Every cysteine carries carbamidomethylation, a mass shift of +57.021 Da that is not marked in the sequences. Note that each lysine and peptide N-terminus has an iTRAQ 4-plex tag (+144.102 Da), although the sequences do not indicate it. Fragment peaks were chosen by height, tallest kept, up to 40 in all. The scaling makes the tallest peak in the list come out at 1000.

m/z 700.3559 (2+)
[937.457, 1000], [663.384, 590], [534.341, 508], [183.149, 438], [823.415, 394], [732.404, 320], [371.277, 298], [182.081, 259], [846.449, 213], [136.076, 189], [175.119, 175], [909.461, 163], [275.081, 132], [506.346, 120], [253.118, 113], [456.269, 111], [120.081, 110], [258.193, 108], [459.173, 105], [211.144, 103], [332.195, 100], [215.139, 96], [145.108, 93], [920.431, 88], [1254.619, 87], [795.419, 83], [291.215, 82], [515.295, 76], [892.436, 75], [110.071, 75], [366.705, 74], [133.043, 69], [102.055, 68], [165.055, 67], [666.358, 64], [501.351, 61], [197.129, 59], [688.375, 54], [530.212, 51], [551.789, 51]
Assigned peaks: 182.081 is y1, 253.118 is y2, 258.193 is b1, 371.277 is b2, 534.341 is b3, 663.384 is b4, 823.415 is b5, 937.457 is b6, 920.431 is b6-NH3, 506.346 is a3, 795.419 is a5, 909.461 is a6, 183.149 is int(PI-CO), 211.144 is int(PI), 275.081 is int(CN), 102.055 is imm E, 133.043 is imm C(cam), 136.076 is imm Y, 145.108 is cleaved tag
Proposed sequence: LLYECNPIAY
Assignment confidence: 99%
Modified residues: only the fixed ones; Chemical formula: C62[13C]3H98N13[15N]O18S; Monoisotopic mass: 1398.6975 Da; Precursor mass error: -0.2 ppm; Cleavages seen: 8 of 9; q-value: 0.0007; Precursor neutral mass: 1398.697 Da

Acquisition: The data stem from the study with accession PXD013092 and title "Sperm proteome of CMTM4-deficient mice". Source organism: Mus musculus. The sample: material: sperm; itraq mix: Cmtm4 knockout and wild type. enzyme=trypsin. Source instrument: Q Exactive.